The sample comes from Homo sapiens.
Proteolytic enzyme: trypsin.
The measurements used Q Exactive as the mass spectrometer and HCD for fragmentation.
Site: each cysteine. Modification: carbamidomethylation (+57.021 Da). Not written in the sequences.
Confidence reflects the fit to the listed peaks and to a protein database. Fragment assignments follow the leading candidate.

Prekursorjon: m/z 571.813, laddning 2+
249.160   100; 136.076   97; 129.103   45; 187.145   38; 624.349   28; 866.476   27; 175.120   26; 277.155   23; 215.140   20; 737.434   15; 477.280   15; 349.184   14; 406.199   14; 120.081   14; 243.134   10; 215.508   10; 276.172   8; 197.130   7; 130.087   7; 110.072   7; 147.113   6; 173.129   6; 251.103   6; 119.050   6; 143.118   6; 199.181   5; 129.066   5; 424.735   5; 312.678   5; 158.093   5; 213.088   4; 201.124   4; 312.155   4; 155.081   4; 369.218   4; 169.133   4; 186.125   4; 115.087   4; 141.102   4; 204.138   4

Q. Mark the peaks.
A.
| m/z | ion |
|---|---|
| 175.120 | y1 +R |
| 349.184 | y3 +SS |
| 477.280 | y4 +K |
| 624.349 | y5 +F |
| 312.678 | y5++ |
| 737.434 | y6 +I |
| 369.218 | y6++ |
| 866.476 | y7 +E |
| 277.155 | b2 +YI |
| 406.199 | b3 +E |
| 158.093 | y1-NH3 |
| 424.735 | y7-H2O++ |
| 249.160 | a2 |
| 215.140 | internal IE-CO |
| 243.134 | internal IE |
| 276.172 | internal FK |
| 120.081 | Imm-F |
| 136.076 | Imm-Y |

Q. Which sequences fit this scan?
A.
#1 YIEIFKSSR | 0.99

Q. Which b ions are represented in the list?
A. b2 and b3.